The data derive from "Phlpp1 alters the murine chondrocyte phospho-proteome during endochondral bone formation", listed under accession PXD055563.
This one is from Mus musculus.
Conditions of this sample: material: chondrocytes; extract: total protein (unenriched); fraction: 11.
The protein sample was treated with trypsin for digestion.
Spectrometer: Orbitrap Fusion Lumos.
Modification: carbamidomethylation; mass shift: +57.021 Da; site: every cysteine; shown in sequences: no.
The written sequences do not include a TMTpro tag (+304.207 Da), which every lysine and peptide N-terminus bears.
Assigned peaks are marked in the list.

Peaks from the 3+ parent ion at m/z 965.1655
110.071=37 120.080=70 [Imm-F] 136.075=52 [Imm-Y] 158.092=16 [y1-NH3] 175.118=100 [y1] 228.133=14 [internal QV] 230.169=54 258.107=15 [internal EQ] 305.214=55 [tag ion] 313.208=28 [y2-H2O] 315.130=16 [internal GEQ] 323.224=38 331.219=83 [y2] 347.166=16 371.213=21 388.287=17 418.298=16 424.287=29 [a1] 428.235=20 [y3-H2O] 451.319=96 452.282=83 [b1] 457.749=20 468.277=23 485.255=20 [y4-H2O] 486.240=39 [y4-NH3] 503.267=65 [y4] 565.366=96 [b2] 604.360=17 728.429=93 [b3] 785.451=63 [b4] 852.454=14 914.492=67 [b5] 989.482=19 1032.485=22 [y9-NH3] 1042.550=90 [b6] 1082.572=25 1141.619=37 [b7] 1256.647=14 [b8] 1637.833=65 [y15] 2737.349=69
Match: FLYGEQVDGTAFVIFGVQDGDRR [very strong]
Mods: only the fixed ones
Calculated monoisotopic mass: 2892.4731 Da
Precursor error: +0.5 ppm
Explained intensity: 72%
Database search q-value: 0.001
Protein: Complement C3 (C3, Q2UVX4)
Species: Bos taurus
Measured neutral mass: 2892.475 Da